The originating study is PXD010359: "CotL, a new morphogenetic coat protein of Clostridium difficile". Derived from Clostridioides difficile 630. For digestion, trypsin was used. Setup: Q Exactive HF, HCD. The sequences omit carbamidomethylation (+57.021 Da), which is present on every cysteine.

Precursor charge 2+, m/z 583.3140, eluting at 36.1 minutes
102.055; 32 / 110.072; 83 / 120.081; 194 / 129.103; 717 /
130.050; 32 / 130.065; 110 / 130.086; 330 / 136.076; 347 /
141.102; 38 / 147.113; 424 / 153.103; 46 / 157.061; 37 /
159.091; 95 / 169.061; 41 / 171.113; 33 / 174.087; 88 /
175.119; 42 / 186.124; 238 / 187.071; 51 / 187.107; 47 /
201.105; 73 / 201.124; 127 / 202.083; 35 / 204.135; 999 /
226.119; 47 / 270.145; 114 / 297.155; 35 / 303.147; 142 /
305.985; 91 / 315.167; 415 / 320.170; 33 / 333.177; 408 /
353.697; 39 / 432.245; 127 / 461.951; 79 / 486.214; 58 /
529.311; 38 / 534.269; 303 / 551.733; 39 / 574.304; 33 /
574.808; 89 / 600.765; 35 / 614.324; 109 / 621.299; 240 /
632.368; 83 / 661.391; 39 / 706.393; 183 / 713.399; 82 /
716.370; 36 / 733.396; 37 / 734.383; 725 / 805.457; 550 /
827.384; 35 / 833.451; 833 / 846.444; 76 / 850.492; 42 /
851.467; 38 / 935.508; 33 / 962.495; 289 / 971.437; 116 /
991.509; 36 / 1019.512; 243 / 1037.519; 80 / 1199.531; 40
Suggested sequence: YRVDSLVEGK
P(correct): 99%
Other possibilities: n/a
Modified residues: none; Elemental formula: C51H84N14O17; Precursor mass error: -0.4 ppm; Share of listed intensity explained: 78%; Residues whose order the peaks leave open: Y1-R2, V3-D4
Fragment matches:
204.135	y2
833.451	b7
734.383	b6
129.103	y1-H2O
805.457	a7
147.113	y1
315.167	y3-H2O
333.177	y3
136.076	Imm-Y
130.086	y1-NH3
534.269	b4
962.495	b8
1019.512	b9
621.299	b5
186.124	y2-H2O
706.393	a6
303.147	b2-NH3
432.245	y4
201.124	internal SL
574.808	p-NH3^2
632.368	y6
187.071	internal EG
187.107	y2-NH3
169.061	internal EG-H2O
716.370	b6-H2O
574.304	p-H2O^2
320.170	b2
102.055	Imm-E